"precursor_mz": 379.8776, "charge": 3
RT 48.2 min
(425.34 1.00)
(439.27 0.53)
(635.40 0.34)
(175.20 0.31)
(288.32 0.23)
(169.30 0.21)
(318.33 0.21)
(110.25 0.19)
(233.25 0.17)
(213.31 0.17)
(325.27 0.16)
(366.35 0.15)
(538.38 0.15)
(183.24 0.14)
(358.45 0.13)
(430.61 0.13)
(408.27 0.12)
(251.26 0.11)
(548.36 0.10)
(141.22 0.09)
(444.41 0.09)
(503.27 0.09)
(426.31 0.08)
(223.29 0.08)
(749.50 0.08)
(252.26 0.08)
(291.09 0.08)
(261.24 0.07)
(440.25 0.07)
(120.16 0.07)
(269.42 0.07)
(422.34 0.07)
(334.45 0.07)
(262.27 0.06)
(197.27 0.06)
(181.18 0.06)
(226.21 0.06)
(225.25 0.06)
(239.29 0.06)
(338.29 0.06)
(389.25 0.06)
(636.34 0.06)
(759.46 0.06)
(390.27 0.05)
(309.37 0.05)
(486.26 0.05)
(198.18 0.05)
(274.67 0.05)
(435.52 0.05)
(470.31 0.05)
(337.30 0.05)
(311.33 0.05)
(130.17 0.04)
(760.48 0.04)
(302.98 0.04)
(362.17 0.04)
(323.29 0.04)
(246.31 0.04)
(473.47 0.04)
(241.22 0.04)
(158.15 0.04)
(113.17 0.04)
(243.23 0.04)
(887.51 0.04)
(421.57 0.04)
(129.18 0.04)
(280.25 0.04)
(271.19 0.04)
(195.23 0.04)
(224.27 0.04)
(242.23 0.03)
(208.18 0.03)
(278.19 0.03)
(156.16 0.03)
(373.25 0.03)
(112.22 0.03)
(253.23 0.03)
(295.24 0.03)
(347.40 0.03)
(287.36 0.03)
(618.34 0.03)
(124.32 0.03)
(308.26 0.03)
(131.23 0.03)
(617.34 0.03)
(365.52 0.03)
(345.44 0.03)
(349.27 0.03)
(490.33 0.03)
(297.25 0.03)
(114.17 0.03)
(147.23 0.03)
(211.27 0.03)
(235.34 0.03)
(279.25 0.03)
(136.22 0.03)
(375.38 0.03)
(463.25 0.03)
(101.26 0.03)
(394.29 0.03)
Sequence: M(+15.99)LQNPIHLR - confident
PTMs: oxidation on M1; Explained intensity: 46%; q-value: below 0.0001
Peak annotations: 175.20: y1+ | 288.32: y2+ | 425.34: y3+ | 213.31: y3++ | 538.38: y4+ | 635.40: y5+ | 318.33: y5++ | 749.50: y6+ | 439.27: y7++ | 389.25: b3+ | 503.27: b4+ | 408.27: y3-NH3+ | 233.25: a2+ | 110.25: imm. H | 426.31: y3+ isotope | 636.34: y5+ isotope

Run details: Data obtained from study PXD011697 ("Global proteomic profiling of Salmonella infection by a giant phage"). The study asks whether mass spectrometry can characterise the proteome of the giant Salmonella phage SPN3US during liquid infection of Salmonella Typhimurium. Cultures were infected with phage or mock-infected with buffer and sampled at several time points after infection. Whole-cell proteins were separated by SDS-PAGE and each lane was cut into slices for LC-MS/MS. The sample: organism: Salmonella enterica serovar Typhimurium; material: cells; medium: M9CA medium with glucose. Digest: trypsin. Measured on Orbitrap Fusion Lumos. The fragment scans are low resolution (about ±0.5 m/z).